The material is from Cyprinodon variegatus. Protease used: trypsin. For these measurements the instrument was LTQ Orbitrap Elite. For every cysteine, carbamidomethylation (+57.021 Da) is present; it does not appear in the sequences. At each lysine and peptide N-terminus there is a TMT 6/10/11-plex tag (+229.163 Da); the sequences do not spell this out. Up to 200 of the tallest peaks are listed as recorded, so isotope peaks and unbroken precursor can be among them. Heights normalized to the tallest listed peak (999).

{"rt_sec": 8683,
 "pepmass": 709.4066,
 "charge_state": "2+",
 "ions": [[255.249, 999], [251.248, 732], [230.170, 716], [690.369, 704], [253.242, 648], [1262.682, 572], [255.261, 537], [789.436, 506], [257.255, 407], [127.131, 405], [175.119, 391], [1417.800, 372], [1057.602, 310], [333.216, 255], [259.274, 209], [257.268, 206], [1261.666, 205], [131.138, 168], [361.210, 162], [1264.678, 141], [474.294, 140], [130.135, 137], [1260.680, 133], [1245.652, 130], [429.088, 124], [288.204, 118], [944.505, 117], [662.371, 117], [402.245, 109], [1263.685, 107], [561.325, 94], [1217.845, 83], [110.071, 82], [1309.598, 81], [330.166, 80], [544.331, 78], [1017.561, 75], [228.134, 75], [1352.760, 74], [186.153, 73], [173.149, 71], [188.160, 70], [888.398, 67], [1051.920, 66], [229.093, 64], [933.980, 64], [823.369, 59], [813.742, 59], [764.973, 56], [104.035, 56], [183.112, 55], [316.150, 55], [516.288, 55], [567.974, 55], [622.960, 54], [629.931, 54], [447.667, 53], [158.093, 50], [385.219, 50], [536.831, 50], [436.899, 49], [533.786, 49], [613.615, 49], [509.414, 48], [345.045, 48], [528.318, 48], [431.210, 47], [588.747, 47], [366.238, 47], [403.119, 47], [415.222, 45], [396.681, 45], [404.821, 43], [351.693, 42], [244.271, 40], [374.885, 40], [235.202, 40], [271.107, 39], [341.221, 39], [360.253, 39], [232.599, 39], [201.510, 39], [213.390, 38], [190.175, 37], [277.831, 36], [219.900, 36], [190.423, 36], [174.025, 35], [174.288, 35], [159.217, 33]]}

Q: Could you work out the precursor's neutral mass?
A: 1416.799 Da, calculated as (m/z − 1.00728) × 2.

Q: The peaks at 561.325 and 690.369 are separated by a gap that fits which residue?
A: The match is glutamate (E): gap 129.044, residue mass 129.043.

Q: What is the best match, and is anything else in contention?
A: MLSEVINNLR
Posterior probability: 0.99

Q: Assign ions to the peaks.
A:
127.131: reporter
130.135: reporter
131.138: reporter
158.093: y1-NH3
175.119: y1
230.170: intact tag
288.204: y2
316.150: int SEV
330.166: int LSE
333.216: a1
361.210: b1
385.219: y3-NH3
402.245: y3
474.294: b2
516.288: y4
561.325: b3
662.371: a4
690.369: b4
789.436: b5
944.505: y8
1057.602: y9
1417.800: precursor

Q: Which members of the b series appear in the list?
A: b1, b2, b3, b4 and b5.

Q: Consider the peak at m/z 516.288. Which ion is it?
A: Ion: y4. m/z: 516.288. Corresponds to the last 4 residues (NNLR), charge 1+.

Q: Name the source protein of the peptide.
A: Tetratricopeptide repeat protein 36 (A0A3Q2FQW4), residues 170 to 179.